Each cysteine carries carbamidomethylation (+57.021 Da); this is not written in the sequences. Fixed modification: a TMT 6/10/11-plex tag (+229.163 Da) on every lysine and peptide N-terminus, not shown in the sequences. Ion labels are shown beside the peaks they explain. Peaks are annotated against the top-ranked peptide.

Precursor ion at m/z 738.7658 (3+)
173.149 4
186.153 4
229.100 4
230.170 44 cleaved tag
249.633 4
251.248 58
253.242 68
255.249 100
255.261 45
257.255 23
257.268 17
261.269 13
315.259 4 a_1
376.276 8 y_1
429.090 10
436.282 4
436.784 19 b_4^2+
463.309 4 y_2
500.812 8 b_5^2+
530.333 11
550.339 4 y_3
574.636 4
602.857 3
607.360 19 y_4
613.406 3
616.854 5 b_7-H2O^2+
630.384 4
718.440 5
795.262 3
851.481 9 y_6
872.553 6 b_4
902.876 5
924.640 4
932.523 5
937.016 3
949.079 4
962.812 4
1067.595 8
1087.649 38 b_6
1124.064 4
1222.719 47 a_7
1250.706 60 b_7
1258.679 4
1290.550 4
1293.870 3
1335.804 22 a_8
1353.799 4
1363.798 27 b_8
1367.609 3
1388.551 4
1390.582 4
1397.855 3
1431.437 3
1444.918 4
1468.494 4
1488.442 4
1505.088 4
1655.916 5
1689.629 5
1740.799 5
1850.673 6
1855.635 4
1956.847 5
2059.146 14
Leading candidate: LGKDQSYLIMGSSK
Posterior probability: 0.99
Alternative assignments: none
PTMs: only the fixed ones; Precursor error: +2.6 ppm; Bonds covered: 9 of 13; Precursor neutral mass: 2213.276 Da; Residues the ladder does not order: L1-D4, I9-M10

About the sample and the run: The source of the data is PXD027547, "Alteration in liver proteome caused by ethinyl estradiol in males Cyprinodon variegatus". Source organism: Cyprinodon variegatus. Digestion enzyme: trypsin. Instrument | LTQ Orbitrap Elite.